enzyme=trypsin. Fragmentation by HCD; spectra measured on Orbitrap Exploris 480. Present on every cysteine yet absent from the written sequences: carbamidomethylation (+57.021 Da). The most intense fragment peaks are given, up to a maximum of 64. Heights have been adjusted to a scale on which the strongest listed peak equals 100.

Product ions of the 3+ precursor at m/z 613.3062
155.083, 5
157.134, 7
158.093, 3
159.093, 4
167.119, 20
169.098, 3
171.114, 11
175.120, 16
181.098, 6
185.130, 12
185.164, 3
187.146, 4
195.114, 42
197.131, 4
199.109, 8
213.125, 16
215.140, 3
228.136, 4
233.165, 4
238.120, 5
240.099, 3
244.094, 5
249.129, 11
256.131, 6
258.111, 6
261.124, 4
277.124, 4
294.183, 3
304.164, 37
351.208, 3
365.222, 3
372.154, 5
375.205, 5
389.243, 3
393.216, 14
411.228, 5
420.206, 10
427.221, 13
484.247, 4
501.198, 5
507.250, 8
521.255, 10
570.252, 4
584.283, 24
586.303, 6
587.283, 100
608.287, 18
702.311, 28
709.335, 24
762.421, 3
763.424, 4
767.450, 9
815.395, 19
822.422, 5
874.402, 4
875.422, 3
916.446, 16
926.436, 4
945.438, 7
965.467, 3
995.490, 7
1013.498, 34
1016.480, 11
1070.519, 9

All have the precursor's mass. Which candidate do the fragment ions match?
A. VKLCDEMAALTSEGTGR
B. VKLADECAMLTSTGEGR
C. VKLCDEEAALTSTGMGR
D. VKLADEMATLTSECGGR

Choose C, VKLCDEEAALTSTGMGR. b and y ions matched: 1 for A, 2 for B, 9 for C and 1 for D.

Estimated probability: 0.90
Fragment matches:
709.335	y7
608.287	y6
175.120	y1
1016.480	b9
420.206	y4
521.255	y5
945.438	b8
822.422	y8
874.402	b7
158.093	y1-NH3